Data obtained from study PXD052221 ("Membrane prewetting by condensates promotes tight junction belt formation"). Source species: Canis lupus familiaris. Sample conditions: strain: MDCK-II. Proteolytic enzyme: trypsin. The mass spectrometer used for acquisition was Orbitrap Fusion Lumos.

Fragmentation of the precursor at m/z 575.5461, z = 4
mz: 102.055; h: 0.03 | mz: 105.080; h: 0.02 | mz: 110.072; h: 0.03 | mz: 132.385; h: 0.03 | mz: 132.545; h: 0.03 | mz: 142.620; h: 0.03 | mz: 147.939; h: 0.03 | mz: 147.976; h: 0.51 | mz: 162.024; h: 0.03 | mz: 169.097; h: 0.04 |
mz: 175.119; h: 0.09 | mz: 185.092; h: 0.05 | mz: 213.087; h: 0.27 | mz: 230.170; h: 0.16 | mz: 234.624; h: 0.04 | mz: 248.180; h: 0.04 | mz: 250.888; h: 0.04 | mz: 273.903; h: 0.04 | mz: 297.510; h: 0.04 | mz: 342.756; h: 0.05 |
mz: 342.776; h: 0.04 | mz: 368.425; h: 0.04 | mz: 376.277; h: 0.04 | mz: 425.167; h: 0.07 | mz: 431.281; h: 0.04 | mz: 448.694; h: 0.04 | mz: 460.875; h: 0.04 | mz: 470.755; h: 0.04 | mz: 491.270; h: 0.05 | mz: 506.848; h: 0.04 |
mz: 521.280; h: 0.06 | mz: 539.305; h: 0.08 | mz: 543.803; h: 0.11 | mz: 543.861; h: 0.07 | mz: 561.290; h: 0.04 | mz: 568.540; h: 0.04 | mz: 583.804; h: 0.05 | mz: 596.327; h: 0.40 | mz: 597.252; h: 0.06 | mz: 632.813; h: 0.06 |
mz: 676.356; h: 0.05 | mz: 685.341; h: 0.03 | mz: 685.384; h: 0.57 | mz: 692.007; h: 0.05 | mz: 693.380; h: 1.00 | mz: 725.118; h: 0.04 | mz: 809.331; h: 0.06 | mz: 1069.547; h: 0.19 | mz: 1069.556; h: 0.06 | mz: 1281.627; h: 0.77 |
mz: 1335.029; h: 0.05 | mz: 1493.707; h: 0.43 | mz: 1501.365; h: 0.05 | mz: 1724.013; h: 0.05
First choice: (tmt)-SRPDPASEPDPDLPGGGLHR
Confidence in the match: high
Elemental formula: C95[13C]4H156N29[15N]O33
Calculated mass: 2298.1556 Da
Explained intensity: 68%
Bonds covered: 10 of 19
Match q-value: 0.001
Residues the ladder does not order: S1-D4, P5-S7, P11-D12, G16-H19
Assigned peaks:
| m/z | ion |
|---|---|
| 102.055 | immonium E |
| 110.072 | immonium H |
| 169.097 | int(PA) |
| 175.119 | y1 |
| 185.092 | int(PD-CO) |
| 213.087 | int(PD) |
| 230.170 | intact tag |
| 425.167 | int(PDPD) |
| 470.755 | b7++ |
| 539.305 | y5 |
| 583.804 | b9++ |
| 596.327 | y6 |
| 597.252 | int(PDPASE) |
| 676.356 | y7-NH3 |
| 685.384 | b4 |
| 693.380 | y7 |
| 1069.547 | b8 |
| 1281.627 | b10 |
| 1493.707 | b12 |